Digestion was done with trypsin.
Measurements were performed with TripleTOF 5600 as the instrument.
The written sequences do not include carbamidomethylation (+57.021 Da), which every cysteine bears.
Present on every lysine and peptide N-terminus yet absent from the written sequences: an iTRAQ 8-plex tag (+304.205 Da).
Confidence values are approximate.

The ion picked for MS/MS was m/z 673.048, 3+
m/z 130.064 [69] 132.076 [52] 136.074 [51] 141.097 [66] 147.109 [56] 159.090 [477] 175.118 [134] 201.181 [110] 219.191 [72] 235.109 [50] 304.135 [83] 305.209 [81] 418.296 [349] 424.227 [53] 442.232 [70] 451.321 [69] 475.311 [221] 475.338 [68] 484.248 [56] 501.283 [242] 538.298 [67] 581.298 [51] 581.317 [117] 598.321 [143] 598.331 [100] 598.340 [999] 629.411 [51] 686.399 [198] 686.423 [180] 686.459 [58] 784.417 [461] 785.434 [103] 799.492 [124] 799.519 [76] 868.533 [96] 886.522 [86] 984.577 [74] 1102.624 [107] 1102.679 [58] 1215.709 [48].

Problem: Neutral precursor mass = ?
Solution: Neutral mass: 2016.122 Da; formula: (m/z − 1.00728) × 3.

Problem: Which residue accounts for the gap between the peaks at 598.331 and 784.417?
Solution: The spacing of 186.086 matches tryptophan (W), whose residue mass is 186.079.

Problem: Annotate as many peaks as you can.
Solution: y1 +R at 175.118; y4 +PTQ at 501.283; y5 +P at 598.331; y6 +W at 784.417; b1 +L at 418.296; b2 +G at 475.311; b5 +PGG at 686.423; b6 +I at 799.492; b7 +S at 886.522; y4-NH3 at 484.248; y5-NH3 at 581.298; b7-H2O at 868.533; b9-H2O at 1102.624; b10-H2O at 1215.709; int. SF at 235.109; immonium W at 159.090

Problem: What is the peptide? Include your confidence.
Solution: LGPGGISFSIWPPTQR, probability 99%

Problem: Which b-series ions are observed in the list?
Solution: b1, b2, b5, b6 and b7.

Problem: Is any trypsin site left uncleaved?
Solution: No site was missed.

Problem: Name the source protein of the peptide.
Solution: WPP domain-containing protein (Ahy_Scaffold7g108285, A0A444WNW6), residues 29 to 44; the same sequence is also encoded elsewhere (other genes: 1).

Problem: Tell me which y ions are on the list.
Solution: y1, y4, y5 and y6.